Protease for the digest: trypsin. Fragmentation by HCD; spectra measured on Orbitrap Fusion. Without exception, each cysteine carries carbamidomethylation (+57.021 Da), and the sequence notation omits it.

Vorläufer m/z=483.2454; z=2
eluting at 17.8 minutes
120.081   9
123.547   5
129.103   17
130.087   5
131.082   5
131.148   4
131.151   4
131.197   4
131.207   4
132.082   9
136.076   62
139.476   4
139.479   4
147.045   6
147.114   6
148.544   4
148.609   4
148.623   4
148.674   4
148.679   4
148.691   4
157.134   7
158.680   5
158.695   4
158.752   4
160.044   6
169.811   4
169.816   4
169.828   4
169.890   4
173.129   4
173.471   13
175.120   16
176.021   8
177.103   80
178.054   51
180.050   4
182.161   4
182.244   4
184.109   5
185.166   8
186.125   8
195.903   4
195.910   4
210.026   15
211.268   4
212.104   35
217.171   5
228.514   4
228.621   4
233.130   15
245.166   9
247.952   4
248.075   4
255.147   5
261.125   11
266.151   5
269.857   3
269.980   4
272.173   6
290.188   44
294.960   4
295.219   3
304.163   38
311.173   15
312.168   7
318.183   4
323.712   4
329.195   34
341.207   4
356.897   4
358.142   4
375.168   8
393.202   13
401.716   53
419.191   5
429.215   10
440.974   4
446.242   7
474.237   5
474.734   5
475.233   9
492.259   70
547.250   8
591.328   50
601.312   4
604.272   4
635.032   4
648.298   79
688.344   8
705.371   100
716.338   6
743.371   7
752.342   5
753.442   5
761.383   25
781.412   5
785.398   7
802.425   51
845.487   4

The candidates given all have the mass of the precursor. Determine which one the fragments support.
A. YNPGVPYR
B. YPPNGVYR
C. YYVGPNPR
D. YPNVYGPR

YPNVYGPR, listed as D.

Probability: 99%
Fragment ions: 136.08 is immonium Y; 175.12 is y1; 184.11 is internal PN-CO; 212.10 is internal PN; 233.13 is a2; 255.15 is y2-NH3; 261.13 is b2; 272.17 is y2; 311.17 is internal PNV; 312.17 is y3-NH3; 329.20 is y3; 358.14 is b3-NH3; 375.17 is b3; 393.20 is y7-NH3++; 401.72 is y7++; 446.24 is a4; 474.24 is b4; 474.73 is parent-NH3++; 475.23 is y4-NH3; 492.26 is y4; 591.33 is y5; 688.34 is y6-NH3; 705.37 is y6; 785.40 is y7-NH3; 802.43 is y7